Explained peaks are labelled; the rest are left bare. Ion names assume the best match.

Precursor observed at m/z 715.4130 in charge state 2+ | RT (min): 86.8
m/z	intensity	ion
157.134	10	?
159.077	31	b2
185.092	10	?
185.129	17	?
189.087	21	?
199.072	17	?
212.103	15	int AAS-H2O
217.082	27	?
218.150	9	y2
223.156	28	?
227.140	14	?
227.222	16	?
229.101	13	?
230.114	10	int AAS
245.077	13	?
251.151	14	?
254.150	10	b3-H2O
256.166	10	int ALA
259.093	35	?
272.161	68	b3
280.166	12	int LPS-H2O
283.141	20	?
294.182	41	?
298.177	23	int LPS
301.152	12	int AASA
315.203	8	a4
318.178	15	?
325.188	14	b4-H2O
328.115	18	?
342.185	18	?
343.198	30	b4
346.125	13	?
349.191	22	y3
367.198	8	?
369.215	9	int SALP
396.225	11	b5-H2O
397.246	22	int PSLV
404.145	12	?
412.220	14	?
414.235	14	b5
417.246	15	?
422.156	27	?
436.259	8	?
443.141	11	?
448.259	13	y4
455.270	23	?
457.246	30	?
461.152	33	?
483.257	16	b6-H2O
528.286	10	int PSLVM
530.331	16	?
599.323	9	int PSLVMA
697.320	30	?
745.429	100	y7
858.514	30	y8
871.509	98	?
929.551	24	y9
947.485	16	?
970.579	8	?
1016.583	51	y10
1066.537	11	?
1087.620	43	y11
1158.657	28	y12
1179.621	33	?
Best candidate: SALAASALPSLVMAK
Match confidence: 90%
PTMs: none
Chemical formula: C63H112N16O19S
Monoisotopic mass: 1428.8010 Da
Mass error: +7.3 ppm
Backbone bonds with an ion: 10 of 14
Source protein: Ribosomal protein L4 (rpl4, Q7ZW95)
Protein positions: 126-140
Taxon: Danio rerio
Observed mass: 1428.811 Da

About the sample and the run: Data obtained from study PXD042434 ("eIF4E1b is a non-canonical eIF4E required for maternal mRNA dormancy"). Sample organism: Danio rerio. Protein digestion was performed with trypsin. These are HCD spectra.